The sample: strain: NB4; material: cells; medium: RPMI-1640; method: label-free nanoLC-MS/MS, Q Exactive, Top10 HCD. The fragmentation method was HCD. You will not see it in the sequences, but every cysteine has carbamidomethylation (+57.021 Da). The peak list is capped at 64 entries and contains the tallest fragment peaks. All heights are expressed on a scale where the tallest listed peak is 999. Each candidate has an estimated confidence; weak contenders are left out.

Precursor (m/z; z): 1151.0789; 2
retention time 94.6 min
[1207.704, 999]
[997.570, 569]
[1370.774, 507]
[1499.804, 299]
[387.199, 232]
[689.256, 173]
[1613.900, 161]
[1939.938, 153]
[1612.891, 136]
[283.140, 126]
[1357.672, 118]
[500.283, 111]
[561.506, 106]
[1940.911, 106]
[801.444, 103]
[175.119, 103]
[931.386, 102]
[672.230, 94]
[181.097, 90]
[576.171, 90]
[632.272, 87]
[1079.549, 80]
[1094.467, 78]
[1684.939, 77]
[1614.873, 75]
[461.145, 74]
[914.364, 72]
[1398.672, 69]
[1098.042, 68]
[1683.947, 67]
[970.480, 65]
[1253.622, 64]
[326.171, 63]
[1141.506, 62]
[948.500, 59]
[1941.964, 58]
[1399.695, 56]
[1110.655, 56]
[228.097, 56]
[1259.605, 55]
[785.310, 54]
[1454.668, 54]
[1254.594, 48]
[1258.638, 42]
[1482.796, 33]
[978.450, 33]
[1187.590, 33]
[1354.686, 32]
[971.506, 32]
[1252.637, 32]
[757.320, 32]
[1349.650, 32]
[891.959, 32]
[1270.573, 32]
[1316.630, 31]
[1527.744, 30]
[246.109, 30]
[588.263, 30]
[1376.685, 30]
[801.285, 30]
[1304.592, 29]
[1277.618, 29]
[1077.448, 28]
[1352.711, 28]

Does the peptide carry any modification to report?
No reportable modification.

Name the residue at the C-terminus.
R, arginine.

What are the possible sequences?
LDDCNALEYPIPVTTVLPDR
P(correct): 0.99
Could also be: -

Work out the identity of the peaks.
175.119 y1
326.171 int LPD
387.199 y3
461.145 int DCNA
500.283 y4
672.230 b6-NH3
689.256 b6
785.310 b7-NH3
801.444 y7
914.364 b8-NH3
931.386 b8
997.570 y9
1110.655 y10
1207.704 y11
1304.592 b11
1370.774 y12
1482.796 y13-NH3
1499.804 y13
1612.891 y14
1613.900 y14 iso1
1683.947 y15
1684.939 y15 iso1

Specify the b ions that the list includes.
b6, b8 and b11.

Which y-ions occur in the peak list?
y1, y3, y4, y7, y9, y10, y11, y12, y13, y14 and y15.